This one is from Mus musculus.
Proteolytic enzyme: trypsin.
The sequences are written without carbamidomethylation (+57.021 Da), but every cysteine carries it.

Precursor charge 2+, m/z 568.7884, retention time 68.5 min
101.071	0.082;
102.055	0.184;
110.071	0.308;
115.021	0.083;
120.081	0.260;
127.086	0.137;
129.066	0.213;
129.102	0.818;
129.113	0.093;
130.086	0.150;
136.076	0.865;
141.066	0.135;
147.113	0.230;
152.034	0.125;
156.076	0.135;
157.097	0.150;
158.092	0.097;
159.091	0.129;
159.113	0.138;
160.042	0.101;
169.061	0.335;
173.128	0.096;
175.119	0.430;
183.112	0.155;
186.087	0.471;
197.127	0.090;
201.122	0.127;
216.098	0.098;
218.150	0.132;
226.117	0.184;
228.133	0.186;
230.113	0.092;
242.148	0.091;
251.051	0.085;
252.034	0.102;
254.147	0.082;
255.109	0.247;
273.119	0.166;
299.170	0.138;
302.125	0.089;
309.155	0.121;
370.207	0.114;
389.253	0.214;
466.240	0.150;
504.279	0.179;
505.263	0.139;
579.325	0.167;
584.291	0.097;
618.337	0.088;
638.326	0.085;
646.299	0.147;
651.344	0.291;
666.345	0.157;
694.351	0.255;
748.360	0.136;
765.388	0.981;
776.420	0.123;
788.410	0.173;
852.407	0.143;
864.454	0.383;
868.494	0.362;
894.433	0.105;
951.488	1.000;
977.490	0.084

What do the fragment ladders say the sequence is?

The neutral mass calculated from the precursor m/z 568.7884 and charge 2+ is 1135.562 Da.

y series, read from the C-terminus, beginning at water plus a proton (19.018):
y1 175.119: +156.101 = R
y3 389.253: +214.134 = a gap (could be L/I + T, in either order)
y4 504.279: +115.026 = D
y5 651.344: +147.065 = F
y6 765.388: +114.044 = N
y7 864.454: +99.066 = V
y8 951.488: +87.034 = S
From the final y ion to the whole peptide (MH+): 185.08 = a gap (could be A + N, or G + Q, in either order)

Starting from a proton (1.007), the b series reads from the N-terminus:
b2 186.087: +185.080 = a gap (could be A + N, or G + Q, in either order)
b3 273.119: +87.032 = S

Reading, N- to C-terminus: <gap 185.080>SVNFD<gap 214.134>R (unresolved stretches are given as masses).

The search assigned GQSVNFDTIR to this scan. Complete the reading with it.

Gap 185.080 -> GQ (185.080)
Gap 214.134 -> TI (214.132)
Total: 1135.562 Da calculated, 1135.562 Da from the precursor.

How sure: confident
Fragment assignments:
* 175.119 = y1
* 389.253 = y3
* 504.279 = y4
* 651.344 = y5
* 765.388 = y6
* 864.454 = y7
* 951.488 = y8
* 186.087 = b2
* 273.119 = b3
* 748.360 = y6-17
* 169.061 = b2-17
* 255.109 = b3-18
* 158.092 = a2
* 101.071 = imm Q
* 120.081 = imm F
* 129.113 = imm R